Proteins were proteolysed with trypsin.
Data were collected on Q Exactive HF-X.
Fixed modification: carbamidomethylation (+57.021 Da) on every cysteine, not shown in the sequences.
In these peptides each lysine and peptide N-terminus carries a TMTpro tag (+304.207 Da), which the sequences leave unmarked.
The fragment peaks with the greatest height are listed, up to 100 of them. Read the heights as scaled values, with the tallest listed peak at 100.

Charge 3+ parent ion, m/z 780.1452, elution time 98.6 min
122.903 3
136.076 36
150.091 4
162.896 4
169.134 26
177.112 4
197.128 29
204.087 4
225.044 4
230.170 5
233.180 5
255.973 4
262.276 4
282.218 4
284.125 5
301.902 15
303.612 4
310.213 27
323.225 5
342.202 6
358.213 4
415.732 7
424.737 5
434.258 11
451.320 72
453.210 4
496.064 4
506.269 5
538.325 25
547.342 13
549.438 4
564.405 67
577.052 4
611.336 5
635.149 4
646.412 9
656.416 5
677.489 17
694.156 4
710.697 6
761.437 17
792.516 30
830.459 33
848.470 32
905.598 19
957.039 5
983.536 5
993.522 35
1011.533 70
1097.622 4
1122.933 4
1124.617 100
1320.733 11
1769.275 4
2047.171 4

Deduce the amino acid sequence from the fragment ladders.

A precursor at m/z 780.1452 with charge 3+ means a neutral mass of 2337.414 Da.

The y ions, taken from the C-terminus, build up from water plus a proton (19.018):
y1 451.320: +432.302 = K(+304.21)
y2 564.405: +113.085 = L/I
y3 677.489: +113.084 = L/I
y4 792.516: +115.027 = D
y5 905.598: +113.082 = L/I
How far from the last y ion to MH+? 1432.82 = a gap, left open

From the N-terminus, the b series, with one proton (1.007) as its origin:
b1 434.258: +433.251 = E with the terminal +304.21
b2 547.342: +113.084 = L/I
b3 646.412: +99.070 = V
b4 761.437: +115.025 = D
b5 848.470: +87.033 = S
b6 1011.533: +163.063 = Y
b7 1124.617: +113.084 = L/I
b9 1320.733: +196.116 = a gap that fits P + V (order open)

Joining the ladders at b 1320.733 and y 905.598: 113.10 = L/I

These singly charged ions give only part of the sequence: ELVDSYL[196.116]LLDLLK. L is written for L/I.

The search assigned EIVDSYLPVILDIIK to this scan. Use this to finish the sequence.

196.116: PV, 196.121 by calculation
The whole peptide comes to 2337.406 Da, against 2337.414 measured.

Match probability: 99%
Interpreted peaks: y1 at 451.320, y2 at 564.405, y3 at 677.489, y4 at 792.516, y5 at 905.598, b1 at 434.258, b2 at 547.342, b3 at 646.412, b4 at 761.437, b5 at 848.470, b6 at 1011.533, b7 at 1124.617, b9 at 1320.733, b5-H2O at 830.459, b6-H2O at 993.522, a6 at 983.536, internal-PV-CO at 169.134, internal-PV at 197.128, internal-LPV at 310.213, internal-ILD at 342.202, internal-PVILD at 538.325, immonium Y at 136.076